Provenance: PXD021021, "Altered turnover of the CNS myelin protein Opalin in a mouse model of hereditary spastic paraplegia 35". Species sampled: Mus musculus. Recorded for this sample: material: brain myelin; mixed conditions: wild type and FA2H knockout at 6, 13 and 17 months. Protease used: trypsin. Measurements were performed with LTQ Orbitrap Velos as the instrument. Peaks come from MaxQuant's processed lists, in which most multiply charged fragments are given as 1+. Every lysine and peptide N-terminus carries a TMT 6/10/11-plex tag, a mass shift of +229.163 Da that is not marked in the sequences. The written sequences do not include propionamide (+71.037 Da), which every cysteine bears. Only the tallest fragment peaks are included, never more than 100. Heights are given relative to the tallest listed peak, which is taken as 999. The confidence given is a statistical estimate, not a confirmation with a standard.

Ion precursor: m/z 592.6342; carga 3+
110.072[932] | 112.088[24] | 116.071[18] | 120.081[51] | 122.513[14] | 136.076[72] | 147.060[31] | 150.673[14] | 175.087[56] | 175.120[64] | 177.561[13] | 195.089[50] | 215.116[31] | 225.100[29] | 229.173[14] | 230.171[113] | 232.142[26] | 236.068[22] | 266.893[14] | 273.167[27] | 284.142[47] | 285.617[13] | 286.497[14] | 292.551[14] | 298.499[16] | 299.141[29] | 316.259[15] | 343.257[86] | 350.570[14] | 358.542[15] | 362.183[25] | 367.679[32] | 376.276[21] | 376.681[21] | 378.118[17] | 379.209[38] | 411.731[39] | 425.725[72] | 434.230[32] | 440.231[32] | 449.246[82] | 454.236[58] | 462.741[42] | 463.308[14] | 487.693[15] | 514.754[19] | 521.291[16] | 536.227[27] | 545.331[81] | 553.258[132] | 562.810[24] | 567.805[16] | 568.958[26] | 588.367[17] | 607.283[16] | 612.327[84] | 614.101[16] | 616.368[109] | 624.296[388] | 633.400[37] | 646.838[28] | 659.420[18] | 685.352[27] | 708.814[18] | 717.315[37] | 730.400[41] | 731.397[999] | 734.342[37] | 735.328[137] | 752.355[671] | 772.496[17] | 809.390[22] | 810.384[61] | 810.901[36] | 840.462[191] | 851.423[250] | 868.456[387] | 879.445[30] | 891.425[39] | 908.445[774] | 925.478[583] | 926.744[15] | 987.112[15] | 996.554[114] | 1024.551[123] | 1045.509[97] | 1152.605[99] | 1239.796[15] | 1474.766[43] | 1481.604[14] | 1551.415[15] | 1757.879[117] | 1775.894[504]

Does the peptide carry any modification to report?
Yes. On the peptide: oxidation on W2.

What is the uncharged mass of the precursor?
1774.881 Da, i.e. (m/z − 1.00728) × 3.

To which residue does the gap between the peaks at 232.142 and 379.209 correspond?
The spacing of 147.067 matches phenylalanine (F), whose residue mass is 147.068.

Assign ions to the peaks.
175.120 y1+ | 232.142 y2+ | 379.209 y3+ | 553.258 y4+ | 624.296 y5+ | 752.355 y6+ | 376.681 y6++ | 851.423 y7+ | 908.445 y8+ | 1045.509 y9+ | 343.257 b1+ | 545.331 b2+ | 616.368 b3+ | 731.397 b4+ | 868.456 b5+ | 925.478 b6+ | 1024.551 b7+ | 1152.605 b8+ | 612.327 b9++ | 215.116 y2-NH3+ | 362.183 y3-NH3+ | 536.227 y4-NH3+ | 735.328 y6-NH3+ | 891.425 y8-NH3+ | 607.283 y11-H2O++ | 708.814 y12-NH3++ | 425.725 b5-H2O++ | 454.236 b6-H2O++ | 567.805 b8-H2O++ | 840.462 a5+ | 996.554 a7+ | 1775.894 p+ | 195.089 internal HG | 110.072 imm H | 112.088 imm R-NH3 | 120.081 imm F | 230.171 tag ion

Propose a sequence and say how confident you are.
* LW(ox)ADHGVQACFGR (confidence 0.90)

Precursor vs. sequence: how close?
The error is +1.8 ppm, given a calculated m/z of 592.6331.

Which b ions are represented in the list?
b1, b2, b3, b4, b5, b6, b7, b8 and b9.

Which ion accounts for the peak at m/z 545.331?
m/z 545.331 is due to b2+, that is, the first 2 residues (LW), charge 1+.

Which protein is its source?
Guanine nucleotide-binding protein G(i) subunit alpha-2 (Gnai2, P08752), residues 131 to 143.